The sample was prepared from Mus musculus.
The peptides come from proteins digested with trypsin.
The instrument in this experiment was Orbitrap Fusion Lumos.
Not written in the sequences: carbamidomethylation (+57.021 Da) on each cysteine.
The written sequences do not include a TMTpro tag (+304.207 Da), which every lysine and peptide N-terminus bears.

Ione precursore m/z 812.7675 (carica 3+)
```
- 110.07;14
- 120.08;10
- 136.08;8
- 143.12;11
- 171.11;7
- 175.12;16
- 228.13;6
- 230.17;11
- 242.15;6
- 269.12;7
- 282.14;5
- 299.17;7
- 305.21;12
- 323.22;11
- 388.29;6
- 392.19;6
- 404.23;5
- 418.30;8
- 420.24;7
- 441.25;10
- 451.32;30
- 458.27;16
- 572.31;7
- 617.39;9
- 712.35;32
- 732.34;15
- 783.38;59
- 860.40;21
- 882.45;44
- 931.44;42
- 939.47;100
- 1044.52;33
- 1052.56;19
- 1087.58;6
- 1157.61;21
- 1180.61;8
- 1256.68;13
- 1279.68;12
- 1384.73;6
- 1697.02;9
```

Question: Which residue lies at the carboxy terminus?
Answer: R, arginine.

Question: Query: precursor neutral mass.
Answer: Subtract 1.00728 from the m/z and multiply the result by 3: 2435.281 Da.

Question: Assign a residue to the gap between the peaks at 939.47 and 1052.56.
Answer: Observed 113.09, residue mass 113.08, matched to leucine or isoleucine (L/I).

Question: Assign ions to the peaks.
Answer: 136.08 (imm Y), 143.12 (internal-AV-CO), 171.11 (internal-AV), 175.12 (y1), 228.13 (internal-QV), 242.15 (internal-IQ), 299.17 (internal-GIQ), 305.21 (whole tag), 420.24 (b1), 441.25 (y4-NH3), 458.27 (y4), 572.31 (y5), 712.35 (b3), 732.34 (y6), 783.38 (b4), 860.40 (y7), 882.45 (b5), 931.44 (y8), 939.47 (b6), 1044.52 (y9), 1052.56 (b7), 1157.61 (y10), 1180.61 (b8), 1256.68 (y11), 1279.68 (b9), 1384.73 (y12)

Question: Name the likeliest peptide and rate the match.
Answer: DYEAVGIQVLLAQCNPSVR
Certainty: confident
Could also be: none

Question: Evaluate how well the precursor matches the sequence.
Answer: Error in ppm: +0.1 (calculated m/z 812.7674).

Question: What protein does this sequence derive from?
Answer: Sulfate transporter (Slc26a2, Q62273), residues 673 to 691.

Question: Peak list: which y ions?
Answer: y1, y4, y5, y6, y7, y8, y9, y10, y11 and y12.

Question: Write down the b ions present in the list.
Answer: b1, b3, b4, b5, b6, b7, b8 and b9.